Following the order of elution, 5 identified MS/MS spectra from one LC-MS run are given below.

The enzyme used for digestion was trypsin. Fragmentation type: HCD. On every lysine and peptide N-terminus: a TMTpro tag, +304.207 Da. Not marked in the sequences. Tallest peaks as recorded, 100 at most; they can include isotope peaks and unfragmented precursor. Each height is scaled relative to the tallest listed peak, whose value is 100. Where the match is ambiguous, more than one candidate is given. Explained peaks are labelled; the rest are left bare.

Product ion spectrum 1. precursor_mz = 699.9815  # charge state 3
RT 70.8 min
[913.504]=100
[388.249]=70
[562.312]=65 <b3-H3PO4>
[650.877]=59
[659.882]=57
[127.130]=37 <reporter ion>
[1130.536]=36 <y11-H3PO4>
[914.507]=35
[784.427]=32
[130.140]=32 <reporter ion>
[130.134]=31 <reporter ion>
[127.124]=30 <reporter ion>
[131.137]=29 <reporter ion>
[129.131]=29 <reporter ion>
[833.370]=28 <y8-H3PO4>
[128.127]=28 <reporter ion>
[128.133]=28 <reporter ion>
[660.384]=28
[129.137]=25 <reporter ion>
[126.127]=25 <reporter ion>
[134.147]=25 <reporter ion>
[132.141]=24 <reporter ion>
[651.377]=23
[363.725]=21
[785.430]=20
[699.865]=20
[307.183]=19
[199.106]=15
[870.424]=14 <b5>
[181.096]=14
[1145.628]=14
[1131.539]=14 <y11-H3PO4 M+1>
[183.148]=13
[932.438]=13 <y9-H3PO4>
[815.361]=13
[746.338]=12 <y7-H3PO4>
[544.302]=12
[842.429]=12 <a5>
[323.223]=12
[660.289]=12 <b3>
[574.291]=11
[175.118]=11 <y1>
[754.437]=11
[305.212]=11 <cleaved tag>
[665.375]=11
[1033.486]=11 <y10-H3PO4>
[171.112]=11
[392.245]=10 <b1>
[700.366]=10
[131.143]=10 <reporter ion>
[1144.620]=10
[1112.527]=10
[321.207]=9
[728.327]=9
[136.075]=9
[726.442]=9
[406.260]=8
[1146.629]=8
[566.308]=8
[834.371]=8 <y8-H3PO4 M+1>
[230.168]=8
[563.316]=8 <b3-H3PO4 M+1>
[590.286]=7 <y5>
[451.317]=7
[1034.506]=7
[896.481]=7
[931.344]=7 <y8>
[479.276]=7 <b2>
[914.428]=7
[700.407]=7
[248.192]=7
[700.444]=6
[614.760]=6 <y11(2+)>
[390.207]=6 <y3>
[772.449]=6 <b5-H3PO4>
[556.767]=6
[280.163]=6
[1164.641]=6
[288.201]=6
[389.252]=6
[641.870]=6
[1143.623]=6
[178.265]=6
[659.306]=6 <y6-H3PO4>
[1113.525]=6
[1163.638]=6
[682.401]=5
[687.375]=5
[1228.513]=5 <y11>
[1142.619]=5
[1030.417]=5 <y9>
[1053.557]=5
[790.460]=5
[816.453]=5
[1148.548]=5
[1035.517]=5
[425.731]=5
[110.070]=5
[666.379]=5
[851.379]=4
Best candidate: SST(ph)PLPTVSSS(ph)AENTR, probability 90%
Intensity explained: 43%
Order taken from the database: P4-L5, P6-T7, S9-S11, A12-E13, N14-T15

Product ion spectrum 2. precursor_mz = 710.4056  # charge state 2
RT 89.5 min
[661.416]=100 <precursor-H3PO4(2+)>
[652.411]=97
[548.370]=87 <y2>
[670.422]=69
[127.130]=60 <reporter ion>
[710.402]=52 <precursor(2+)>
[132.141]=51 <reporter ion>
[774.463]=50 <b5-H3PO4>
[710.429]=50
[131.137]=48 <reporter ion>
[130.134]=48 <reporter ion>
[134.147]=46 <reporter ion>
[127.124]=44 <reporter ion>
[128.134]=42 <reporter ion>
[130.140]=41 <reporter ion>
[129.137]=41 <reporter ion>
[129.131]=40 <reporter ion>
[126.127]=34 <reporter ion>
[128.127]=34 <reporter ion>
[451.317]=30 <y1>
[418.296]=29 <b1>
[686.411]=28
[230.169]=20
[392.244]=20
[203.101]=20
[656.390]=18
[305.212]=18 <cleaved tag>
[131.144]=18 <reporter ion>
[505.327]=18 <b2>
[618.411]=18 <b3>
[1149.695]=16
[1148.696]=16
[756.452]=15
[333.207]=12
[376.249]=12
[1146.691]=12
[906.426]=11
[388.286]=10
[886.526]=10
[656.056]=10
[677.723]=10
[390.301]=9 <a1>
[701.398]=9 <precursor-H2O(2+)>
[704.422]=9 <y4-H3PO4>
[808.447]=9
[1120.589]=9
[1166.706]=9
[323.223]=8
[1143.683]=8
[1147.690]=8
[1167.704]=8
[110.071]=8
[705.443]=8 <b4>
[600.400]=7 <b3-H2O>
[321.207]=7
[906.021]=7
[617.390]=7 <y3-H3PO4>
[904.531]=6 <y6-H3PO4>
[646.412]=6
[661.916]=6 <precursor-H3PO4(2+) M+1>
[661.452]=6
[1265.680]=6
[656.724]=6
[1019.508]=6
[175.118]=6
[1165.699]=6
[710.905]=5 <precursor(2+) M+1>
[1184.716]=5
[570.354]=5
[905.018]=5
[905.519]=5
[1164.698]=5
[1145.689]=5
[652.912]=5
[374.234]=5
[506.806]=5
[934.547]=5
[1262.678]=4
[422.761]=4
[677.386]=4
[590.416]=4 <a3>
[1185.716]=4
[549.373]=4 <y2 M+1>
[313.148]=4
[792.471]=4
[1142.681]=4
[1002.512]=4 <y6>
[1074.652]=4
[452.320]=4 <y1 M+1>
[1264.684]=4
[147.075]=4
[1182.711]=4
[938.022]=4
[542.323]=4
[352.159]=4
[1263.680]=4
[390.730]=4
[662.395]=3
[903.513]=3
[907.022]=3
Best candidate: LSISS(ph)PK, probability 98%
Intensity explained: 59%
Cleavage: one end was not made by the enzyme
Order taken from the database: none

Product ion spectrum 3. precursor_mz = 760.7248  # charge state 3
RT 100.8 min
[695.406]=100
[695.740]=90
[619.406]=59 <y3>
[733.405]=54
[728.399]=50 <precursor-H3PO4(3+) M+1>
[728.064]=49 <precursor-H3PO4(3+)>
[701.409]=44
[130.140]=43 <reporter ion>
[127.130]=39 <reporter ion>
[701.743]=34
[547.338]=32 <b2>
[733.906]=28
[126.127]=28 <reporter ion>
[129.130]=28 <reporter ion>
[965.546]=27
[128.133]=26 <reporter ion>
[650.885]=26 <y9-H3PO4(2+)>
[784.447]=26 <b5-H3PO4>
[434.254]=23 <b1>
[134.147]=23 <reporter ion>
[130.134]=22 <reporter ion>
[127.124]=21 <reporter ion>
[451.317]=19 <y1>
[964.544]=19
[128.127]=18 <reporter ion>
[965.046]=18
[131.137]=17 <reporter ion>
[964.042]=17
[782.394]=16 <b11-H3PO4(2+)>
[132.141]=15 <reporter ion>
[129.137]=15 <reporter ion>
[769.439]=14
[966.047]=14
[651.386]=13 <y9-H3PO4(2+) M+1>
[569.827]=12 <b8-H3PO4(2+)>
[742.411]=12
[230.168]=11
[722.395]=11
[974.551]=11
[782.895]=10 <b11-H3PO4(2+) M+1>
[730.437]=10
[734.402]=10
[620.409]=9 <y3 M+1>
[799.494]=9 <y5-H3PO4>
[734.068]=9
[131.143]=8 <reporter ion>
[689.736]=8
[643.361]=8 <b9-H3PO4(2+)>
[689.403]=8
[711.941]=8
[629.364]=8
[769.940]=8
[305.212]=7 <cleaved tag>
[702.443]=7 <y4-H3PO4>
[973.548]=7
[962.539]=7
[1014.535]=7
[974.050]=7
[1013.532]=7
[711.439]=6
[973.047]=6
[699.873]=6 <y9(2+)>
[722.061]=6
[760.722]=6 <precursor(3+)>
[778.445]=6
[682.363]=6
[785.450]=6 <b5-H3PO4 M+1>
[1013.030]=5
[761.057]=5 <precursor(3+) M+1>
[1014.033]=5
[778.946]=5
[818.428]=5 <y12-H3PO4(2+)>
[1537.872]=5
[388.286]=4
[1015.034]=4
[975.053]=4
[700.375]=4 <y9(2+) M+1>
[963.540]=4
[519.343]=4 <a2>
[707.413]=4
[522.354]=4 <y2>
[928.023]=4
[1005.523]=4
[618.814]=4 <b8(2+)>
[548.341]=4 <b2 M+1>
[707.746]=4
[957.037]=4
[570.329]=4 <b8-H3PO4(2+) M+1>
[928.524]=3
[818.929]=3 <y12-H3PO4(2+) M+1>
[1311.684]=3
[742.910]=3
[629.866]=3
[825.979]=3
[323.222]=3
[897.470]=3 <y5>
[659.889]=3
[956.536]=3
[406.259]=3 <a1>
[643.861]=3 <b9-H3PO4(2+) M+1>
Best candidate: EIPAS(ph)PTRFPT(ph)PAK, probability 99%
Intensity explained: 51%
Order taken from the database: P3-S5, P6-R8, P10-T11

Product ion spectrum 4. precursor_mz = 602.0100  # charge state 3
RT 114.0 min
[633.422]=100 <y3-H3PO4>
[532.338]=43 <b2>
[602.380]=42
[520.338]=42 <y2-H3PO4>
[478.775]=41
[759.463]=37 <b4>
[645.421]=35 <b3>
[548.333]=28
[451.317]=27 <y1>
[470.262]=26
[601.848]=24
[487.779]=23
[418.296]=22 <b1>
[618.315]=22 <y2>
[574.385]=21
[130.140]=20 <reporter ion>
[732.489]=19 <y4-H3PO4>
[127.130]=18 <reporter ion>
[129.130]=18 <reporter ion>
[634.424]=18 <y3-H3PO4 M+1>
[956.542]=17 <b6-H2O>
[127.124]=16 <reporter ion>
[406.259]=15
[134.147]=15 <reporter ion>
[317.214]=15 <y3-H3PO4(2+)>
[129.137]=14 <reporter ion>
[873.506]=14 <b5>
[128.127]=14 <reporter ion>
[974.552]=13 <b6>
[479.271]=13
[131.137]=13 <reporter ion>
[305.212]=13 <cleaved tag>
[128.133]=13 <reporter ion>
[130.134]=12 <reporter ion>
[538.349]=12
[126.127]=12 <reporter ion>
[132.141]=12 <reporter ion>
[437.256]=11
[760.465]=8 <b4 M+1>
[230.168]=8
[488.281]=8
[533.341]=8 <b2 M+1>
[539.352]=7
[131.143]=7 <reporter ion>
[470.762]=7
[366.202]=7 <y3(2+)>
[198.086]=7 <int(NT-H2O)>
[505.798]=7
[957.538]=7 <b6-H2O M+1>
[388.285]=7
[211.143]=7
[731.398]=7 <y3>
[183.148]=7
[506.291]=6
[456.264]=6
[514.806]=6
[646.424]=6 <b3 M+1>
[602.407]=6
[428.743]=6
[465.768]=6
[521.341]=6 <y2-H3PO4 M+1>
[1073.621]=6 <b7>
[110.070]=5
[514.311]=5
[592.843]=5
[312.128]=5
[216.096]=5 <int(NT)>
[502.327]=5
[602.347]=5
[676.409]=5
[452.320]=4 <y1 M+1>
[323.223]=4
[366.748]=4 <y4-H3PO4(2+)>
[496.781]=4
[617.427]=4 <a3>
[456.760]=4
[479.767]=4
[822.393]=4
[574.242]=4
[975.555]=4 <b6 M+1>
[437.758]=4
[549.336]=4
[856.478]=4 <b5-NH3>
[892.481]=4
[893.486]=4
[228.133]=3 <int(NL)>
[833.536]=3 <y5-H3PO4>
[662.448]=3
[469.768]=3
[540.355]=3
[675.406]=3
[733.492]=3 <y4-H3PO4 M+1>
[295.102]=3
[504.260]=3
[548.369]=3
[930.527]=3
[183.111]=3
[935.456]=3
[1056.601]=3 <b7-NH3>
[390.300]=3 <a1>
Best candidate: LNLNNTVLS(ph)K, probability 99%
Intensity explained: 61%
Order taken from the database: none

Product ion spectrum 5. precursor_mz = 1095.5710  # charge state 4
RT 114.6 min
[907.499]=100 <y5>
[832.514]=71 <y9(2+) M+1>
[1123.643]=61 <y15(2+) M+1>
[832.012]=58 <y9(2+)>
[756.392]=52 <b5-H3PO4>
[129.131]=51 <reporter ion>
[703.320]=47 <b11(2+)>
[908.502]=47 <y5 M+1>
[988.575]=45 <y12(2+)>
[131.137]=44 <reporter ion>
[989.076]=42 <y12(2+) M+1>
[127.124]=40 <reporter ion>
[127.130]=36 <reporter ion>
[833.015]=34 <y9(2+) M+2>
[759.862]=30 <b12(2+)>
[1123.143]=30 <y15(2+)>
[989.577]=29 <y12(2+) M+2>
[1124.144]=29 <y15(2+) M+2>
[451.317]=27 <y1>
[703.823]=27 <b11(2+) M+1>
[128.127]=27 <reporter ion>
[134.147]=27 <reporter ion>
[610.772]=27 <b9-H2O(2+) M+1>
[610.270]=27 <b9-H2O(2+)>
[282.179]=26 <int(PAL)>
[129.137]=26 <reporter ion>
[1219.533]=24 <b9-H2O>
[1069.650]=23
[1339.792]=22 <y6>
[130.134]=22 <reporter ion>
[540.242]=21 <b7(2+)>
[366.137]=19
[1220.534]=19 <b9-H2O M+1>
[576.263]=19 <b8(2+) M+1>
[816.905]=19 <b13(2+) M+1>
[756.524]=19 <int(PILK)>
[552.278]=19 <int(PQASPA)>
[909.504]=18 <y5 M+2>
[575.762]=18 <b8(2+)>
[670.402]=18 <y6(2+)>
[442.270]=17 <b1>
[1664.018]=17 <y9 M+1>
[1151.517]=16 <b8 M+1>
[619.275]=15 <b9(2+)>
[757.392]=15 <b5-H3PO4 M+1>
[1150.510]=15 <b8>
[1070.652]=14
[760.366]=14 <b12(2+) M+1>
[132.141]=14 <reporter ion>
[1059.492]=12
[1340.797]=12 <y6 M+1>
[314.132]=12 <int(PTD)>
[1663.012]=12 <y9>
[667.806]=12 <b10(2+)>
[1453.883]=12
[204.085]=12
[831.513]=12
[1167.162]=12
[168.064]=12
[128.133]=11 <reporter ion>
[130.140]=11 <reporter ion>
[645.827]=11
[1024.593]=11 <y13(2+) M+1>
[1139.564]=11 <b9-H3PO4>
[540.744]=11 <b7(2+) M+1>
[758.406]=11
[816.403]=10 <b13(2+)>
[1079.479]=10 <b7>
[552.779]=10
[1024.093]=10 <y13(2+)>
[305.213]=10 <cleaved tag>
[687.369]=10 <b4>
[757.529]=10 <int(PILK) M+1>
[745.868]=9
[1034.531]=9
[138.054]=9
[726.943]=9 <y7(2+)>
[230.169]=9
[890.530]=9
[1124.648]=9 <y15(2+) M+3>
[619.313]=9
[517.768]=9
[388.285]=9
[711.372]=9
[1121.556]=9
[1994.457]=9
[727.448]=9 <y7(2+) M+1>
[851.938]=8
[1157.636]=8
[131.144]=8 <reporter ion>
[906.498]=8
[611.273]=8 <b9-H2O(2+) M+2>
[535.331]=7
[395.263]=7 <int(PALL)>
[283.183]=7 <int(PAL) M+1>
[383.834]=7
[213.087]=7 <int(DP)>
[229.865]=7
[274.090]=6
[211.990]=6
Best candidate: HSGTS(ph)PQASPALLTEEGSPTAPTDPILKPEETK, probability 98%
Intensity explained: 84%
Order taken from the database: S2-T4, S5-Q7, T14-S18, P19-T20, P22-D24, P25-I26, P29-T32